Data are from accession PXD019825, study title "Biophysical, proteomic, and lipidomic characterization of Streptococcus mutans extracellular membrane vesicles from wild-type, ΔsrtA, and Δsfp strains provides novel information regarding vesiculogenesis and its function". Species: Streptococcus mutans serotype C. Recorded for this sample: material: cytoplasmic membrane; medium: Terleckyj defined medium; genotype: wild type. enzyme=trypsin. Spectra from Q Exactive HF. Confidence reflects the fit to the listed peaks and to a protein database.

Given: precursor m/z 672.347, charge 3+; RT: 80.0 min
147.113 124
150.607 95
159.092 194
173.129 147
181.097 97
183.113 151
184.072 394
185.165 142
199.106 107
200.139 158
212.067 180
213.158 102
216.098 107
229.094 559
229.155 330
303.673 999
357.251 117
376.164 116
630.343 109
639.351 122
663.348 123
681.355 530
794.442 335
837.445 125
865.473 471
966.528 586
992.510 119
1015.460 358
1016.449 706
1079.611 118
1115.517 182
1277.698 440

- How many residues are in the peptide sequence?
  It has 18 residues.

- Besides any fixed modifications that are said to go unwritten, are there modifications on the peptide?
  No modification to report.

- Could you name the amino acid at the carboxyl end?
  Lysine, symbol K.

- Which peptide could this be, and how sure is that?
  {"NNFFTNPTLTAIGEKYGK": "high, 99%"}

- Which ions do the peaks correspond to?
  147.113	y1
681.355	y6
794.442	y7
865.473	y8
966.528	y9
1079.611	y10
1277.698	y12
639.351	y12++
229.094	b2
376.164	b3
663.348	y6-H2O
212.067	b2-NH3
181.097	PT-H2O internal
199.106	PT internal
216.098	TN internal